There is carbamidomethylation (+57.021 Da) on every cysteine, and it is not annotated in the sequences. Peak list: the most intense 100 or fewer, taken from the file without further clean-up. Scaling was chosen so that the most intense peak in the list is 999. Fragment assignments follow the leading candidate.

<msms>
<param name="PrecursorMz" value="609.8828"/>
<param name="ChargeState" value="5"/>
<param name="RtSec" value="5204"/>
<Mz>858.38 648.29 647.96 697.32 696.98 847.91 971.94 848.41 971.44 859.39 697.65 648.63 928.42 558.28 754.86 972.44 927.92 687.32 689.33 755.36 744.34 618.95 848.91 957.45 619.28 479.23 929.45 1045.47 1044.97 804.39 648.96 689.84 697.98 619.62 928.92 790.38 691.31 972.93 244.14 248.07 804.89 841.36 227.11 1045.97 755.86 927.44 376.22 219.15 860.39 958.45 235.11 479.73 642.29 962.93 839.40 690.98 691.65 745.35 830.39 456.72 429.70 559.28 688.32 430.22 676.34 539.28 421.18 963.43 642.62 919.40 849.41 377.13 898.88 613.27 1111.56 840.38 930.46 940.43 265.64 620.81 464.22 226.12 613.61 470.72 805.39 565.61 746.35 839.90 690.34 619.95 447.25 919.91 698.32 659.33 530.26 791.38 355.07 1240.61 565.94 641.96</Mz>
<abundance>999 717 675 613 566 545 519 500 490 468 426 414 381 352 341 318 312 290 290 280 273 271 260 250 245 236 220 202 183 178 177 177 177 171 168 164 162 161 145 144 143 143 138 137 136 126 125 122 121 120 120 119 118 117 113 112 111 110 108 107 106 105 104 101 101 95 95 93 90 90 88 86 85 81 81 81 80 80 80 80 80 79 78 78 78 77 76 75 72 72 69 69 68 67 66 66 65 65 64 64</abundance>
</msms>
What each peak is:
y5³⁺	226.12
b2-NH3	227.11
internal-FS	235.11
b2	244.14
internal-SC	248.07
y3	376.22
b7-NH3²⁺	421.18
b7²⁺	429.70
b3	430.22
y7²⁺	464.22
b8-NH3²⁺	470.72
b8²⁺	479.23
b8²⁺+i	479.73
y4	539.28
b4	558.28
b4+i	559.28
y14³⁺	565.61
y14³⁺+i	565.94
y15³⁺	618.95
y15³⁺+i	619.28
y15³⁺+2i	619.62
y15³⁺+3i	619.95
y10²⁺	620.81
y16³⁺	647.96
y16³⁺+i	648.29
y16³⁺+2i	648.63
y16³⁺+3i	648.96
a5	659.33
y5	676.34
b5	687.32
b5+i	688.32
y11²⁺	689.33
y11²⁺+i	689.84
y11²⁺+2i	690.34
y17³⁺	696.98
y17³⁺+i	697.32
y17³⁺+2i	697.65
y17³⁺+3i	697.98
b6	744.34
b6+i	745.35
b6+2i	746.35
y12²⁺	754.86
y12²⁺+i	755.36
y12²⁺+2i	755.86
y6	790.38
y6+i	791.38
y13²⁺	804.39
y13²⁺+i	804.89
y13²⁺+2i	805.39
a7	830.39
y14-NH3²⁺	839.40
y14-NH3²⁺+i	839.90
b7-H2O	840.38
b7-NH3	841.36
y14²⁺	847.91
y14²⁺+i	848.41
y14²⁺+2i	848.91
y14²⁺+3i	849.41
b7	858.38
b7+i	859.39
b7+2i	860.39
y15-NH3²⁺	919.40
y15-NH3²⁺+i	919.91
y7	927.44
y15²⁺	927.92
y15²⁺+i	928.42
y15²⁺+2i	928.92
b8-NH3	940.43
b8	957.45
b8+i	958.45
y16-NH3²⁺	962.93
y16-NH3²⁺+i	963.43
y16²⁺	971.44
y16²⁺+i	971.94
y16²⁺+2i	972.44
y16²⁺+3i	972.93
y17²⁺	1044.97
y17²⁺+i	1045.47
y17²⁺+2i	1045.97
y9	1111.56
y10	1240.61
Best hit: SRWQEGNVFSCSVMHEALHNHYTQK
Confidence: favoured, 70%
Alternative assignments: SRWQQ[Deamidated]GNVFSCSVMHEALHNHYTQK (outside chance, 20%)
Measured neutral mass: 3044.378 Da

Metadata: Taxonomy: Homo sapiens. Sample conditions: material: serum antibodies; clinical group: pemphigus; extract: desmoglein affinity-purified (bound) fraction; method: LC-MS/MS, Q Exactive Plus. The peptides result from digestion with trypsin. MS/MS fragmentation: HCD.